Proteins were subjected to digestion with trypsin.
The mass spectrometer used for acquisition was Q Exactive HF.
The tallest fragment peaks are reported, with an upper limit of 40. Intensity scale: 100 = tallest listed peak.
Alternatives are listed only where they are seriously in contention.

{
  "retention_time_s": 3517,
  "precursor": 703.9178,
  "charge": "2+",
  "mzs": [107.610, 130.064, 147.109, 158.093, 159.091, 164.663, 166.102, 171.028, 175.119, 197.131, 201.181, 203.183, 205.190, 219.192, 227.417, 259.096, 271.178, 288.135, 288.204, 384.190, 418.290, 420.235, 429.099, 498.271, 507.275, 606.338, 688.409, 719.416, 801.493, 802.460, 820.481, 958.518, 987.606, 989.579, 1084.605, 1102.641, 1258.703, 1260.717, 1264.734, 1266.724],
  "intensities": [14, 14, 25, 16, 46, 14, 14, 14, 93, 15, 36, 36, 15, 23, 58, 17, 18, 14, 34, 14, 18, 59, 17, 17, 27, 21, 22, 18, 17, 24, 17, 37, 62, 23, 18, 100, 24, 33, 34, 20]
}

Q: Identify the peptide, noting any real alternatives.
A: [+304.2054]-DSVLTWLLR
Est. probability: 0.99

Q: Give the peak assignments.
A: 158.093 y1-NH3 | 159.091 imm W | 175.119 y1 | 271.178 y2-NH3 | 288.135 internal TW | 288.204 y2 | 420.235 b1 | 507.275 b2 | 606.338 b3 | 688.409 y5 | 719.416 b4 | 801.493 y6 | 802.460 b5-H2O | 820.481 b5 | 987.606 y8

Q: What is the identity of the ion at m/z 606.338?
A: m/z 606.338 represents b3, namely the first 3 residues (DSV), charge 1+.

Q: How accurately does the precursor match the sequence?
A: Referenced to the computed m/z of 703.9191, the error is -1.8 ppm.

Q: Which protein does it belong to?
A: plus-end-directed kinesin ATPase (KIF1B, A0A452F528), residues 309 to 317 (not unique: other genes encoding it, 3).

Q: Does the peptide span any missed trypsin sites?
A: Missed sites: 0.